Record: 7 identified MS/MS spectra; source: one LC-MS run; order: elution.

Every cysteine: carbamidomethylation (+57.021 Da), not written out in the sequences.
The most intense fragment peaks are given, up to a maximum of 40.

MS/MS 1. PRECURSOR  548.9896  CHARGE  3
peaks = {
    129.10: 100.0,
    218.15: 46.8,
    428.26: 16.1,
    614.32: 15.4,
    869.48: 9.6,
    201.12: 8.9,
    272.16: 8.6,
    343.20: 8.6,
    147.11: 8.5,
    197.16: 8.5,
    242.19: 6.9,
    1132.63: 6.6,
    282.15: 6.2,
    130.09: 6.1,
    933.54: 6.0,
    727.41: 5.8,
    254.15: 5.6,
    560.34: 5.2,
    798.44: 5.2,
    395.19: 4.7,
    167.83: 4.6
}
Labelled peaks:
y1-H2O: 129.10
y1-NH3: 130.09
y1: 147.11
y2-NH3: 201.12
y2: 218.15
b2: 242.19
y5-NH3++: 272.16
int(KVD): 343.20
y5: 560.34
Potential peptides:
* KLSAIAESATLKVDAK: highly likely
Explained intensity: 68%
Order not shown by the fragments: K1-L2, S3-L11, K12-D14

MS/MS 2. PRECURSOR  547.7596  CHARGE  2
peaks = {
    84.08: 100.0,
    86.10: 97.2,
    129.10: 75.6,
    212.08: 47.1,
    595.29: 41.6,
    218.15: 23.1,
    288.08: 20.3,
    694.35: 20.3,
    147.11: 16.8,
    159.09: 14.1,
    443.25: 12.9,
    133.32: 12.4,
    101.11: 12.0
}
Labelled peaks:
imm(L/I): 86.10
b3: 288.08
y5: 595.29
y6: 694.35
Potential peptides:
* DGDLVSFEGR: highly likely
Explained intensity: 36%
Order not shown by the fragments: D1-D3, S6-R10

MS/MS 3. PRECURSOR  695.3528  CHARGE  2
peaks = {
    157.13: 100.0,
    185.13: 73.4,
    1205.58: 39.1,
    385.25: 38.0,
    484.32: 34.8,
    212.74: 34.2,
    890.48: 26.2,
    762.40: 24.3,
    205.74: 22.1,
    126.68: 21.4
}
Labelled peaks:
a2: 157.13
b2: 185.13
y3: 385.25
y4: 484.32
y6: 762.40
y7: 890.48
y10: 1205.58
Potential peptides:
* ALADEQYDVPIR: highly likely
Explained intensity: 81%
Order not shown by the fragments: A1-L2, A3-E5, Y7-D8, P10-R12

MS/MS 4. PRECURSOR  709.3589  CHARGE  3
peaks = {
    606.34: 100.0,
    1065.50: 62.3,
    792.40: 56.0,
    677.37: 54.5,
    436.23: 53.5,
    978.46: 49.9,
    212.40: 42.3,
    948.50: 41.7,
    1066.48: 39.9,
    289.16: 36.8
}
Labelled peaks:
y3: 289.16
y4: 436.23
y6: 606.34
y7: 677.37
y8: 792.40
b10: 948.50
y10: 978.46
y11: 1065.50
Potential peptides:
* INSHGPIATGLSGEDAGLFGGR: highly likely
Explained intensity: 85%
Order not shown by the fragments: I1-G10, G13-E14, G17-L18, G20-R22

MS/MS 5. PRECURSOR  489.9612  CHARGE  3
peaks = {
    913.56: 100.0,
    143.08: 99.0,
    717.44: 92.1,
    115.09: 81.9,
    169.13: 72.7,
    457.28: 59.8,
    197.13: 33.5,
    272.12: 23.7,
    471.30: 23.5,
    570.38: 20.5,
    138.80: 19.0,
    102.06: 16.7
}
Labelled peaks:
imm(E): 102.06
a2: 115.09
b2: 143.08
int(PV-CO): 169.13
int(PV): 197.13
b3: 272.12
y8++: 457.28
y4: 471.30
y5: 570.38
y6: 717.44
y8: 913.56
Potential peptides:
* AAELGLPVFVKPAR: highly likely
Explained intensity: 97%
Order not shown by the fragments: L4-L6, P7-V8, K11-R14

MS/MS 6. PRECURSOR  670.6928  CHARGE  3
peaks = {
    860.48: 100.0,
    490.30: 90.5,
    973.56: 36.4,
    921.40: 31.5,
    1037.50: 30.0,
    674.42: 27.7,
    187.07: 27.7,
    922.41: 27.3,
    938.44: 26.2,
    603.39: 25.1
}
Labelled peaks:
int(EG): 187.07
y4: 490.30
y5: 603.39
y6: 674.42
y8: 860.48
b9-NH3: 921.40
b9: 938.44
y9: 973.56
b10: 1037.50
Potential peptides:
* QEGGPRPSEVLGEAILTTR: highly likely
Explained intensity: 94%
Order not shown by the fragments: Q1-E9, G12-E13, L16-R19

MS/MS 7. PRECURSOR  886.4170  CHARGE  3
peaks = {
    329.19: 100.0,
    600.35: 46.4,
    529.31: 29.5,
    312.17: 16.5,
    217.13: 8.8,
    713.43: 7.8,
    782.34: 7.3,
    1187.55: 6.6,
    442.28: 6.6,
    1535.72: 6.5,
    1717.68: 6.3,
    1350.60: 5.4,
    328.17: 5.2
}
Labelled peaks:
y3-NH3: 312.17
y3: 329.19
y4: 442.28
y5: 529.31
y6: 600.35
y7: 713.43
y11: 1187.55
y12: 1350.60
Potential peptides:
* GAVPFTYTGDLGQYDEDDIASIPGR: highly likely
Explained intensity: 87%
Order not shown by the fragments: G1-Q13, D15-D18, P23-R25

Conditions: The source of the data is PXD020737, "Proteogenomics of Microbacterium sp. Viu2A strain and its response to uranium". Biological source: Microbacterium sp. Peptides were produced with trypsin as the protease. The data come from Q Exactive HF.